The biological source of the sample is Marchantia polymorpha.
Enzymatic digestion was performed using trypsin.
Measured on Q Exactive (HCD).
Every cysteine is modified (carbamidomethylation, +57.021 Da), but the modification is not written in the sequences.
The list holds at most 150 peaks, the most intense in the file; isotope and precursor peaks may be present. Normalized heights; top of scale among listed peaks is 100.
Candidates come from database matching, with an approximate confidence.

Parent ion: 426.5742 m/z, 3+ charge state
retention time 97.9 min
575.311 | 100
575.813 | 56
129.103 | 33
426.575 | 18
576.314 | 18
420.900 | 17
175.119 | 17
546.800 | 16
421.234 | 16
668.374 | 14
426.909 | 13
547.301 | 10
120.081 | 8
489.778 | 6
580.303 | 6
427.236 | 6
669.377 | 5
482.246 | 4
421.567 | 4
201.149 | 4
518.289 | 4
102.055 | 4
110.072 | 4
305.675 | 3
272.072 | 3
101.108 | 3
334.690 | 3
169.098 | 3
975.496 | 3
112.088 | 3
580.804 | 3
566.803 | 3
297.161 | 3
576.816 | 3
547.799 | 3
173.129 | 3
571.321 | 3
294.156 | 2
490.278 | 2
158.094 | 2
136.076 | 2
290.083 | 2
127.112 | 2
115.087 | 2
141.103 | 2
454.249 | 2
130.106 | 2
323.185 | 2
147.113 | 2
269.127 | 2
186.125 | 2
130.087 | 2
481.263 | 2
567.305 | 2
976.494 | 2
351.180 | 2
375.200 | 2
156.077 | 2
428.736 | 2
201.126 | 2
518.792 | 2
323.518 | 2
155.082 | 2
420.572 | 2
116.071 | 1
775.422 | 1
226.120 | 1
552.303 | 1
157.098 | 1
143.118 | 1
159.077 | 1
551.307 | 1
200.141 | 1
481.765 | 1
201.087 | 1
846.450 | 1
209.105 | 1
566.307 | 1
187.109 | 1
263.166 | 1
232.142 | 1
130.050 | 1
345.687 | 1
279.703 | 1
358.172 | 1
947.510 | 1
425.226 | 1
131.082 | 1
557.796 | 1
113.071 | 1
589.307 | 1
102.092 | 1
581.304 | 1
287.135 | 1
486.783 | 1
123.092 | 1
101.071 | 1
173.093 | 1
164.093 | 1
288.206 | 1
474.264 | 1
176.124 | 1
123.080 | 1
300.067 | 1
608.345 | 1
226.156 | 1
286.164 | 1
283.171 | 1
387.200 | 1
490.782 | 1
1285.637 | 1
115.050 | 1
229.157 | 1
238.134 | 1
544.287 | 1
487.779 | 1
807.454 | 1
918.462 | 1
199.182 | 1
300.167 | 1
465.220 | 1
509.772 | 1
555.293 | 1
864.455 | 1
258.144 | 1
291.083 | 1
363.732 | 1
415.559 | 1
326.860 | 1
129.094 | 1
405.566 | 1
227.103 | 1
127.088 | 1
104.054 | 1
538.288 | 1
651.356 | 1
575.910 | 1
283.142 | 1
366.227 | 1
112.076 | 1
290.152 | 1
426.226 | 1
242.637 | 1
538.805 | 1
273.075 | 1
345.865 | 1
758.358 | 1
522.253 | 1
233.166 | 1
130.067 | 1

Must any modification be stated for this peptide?
No.

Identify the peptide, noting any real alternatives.
KGGGPGRPPVAER (near certain)

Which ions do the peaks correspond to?
101.11 [a1+], 102.06 [imm(E)], 112.09 [imm(R-NH3)], 113.07 [b3-H2O++], 115.05 [int(GG)], 127.09 [int(GP-CO)], 155.08 [int(GP)], 158.09 [y1-NH3+], 169.10 [b2-NH3+], 173.09 [int(AE-CO)], 175.12 [y1+], 176.12 [y1+ isotope], 186.13 [b2+], 201.09 [int(AE)], 226.12 [b3-NH3+], 269.13 [int(GGGP)], 283.14 [b4-NH3+], 286.16 [y5++], 287.14 [y2-NH3+], 297.16 [b7-NH3++], 300.17 [b4+], 305.68 [b7++], 334.69 [y6++], 345.69 [b8-NH3++], 358.17 [y3-NH3+], 375.20 [y3+], 420.57 [p-H2O+++], 420.90 [p-NH3+++], 421.23 [p-NH3+++ isotope], 421.57 [p-NH3+++ 2nd isotope], 426.58 [p+++], 426.91 [p+++ isotope], 474.26 [y4+], 481.26 [y9-NH3++], 481.77 [y9-NH3++ isotope], 487.78 [b11++], 489.78 [y9++], 490.28 [y9++ isotope], 490.78 [y9++ 2nd isotope], 509.77 [y10-NH3++], 518.29 [y10++], 518.79 [y10++ isotope], 538.29 [y11-NH3++], 546.80 [y11++], 547.30 [y11++ isotope], 547.80 [y11++ 2nd isotope], 552.30 [b12++], 566.31 [y12-H2O++], 566.80 [y12-NH3++], 567.31 [y12-NH3++ isotope], 571.32 [y5+], 575.31 [y12++], 575.81 [y12++ isotope], 576.31 [y12++ 2nd isotope], 576.82 [y12++ 3rd isotope], 668.37 [y6+], 669.38 [y6+ isotope], 807.45 [y7-NH3+]

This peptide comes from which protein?
BAT2 N-terminal domain-containing protein (AXG93_4291s1000, A0A176VQG3), residues 2858 to 2870 (shared; other genes: 1).

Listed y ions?
y1, y3, y4, y5, y6, y9, y10, y11 and y12.

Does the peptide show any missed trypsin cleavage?
Missed cleavage count: 1; located after K1.